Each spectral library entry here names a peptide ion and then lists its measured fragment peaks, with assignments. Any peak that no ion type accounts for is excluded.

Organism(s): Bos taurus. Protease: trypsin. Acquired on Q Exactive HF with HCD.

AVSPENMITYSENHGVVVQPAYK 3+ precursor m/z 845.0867
-----
x=143.118 y=5444 "a2"
x=147.112 y=1032 "y1"
x=157.096 y=925 "internal GV"
x=171.112 y=4696 "b2"
x=185.091 y=969 "internal SP"
x=187.107 y=979 "internal VS"
x=199.108 y=913 "internal PE-CO"
x=200.138 y=2644 "internal VQ-CO"
x=227.103 y=1790 "internal PE"
x=228.134 y=3230 "internal VQ"
x=258.144 y=2497 "b3"
x=310.176 y=1555 "y2"
x=341.145 y=2119 "internal PEN"
x=472.187 y=1678 "internal PENM"
x=478.265 y=5349 "y4"
x=589.294 y=1593 "y5-NH3"
x=606.334 y=1819 "y5"
x=705.402 y=1284 "y6"
x=714.365 y=1488 "y13²⁺"
x=759.373 y=9999 "y20³⁺"
x=788.378 y=5226 "y21³⁺"
x=795.899 y=2463 "y14²⁺"
x=804.459 y=1505 "y7"
x=837.911 y=958 "y15-NH3²⁺"
x=902.968 y=5558 "y16²⁺"
x=960.546 y=2711 "y9"
x=968.485 y=2057 "y17²⁺"
x=1025.511 y=3914 "y18²⁺"
x=1090.024 y=2103 "y19²⁺"
x=1138.564 y=4889 "y20²⁺"
x=1173.575 y=1394 "y21-NH3²⁺"
x=1182.070 y=4220 "y21²⁺"
-----
Confidence in the match: firm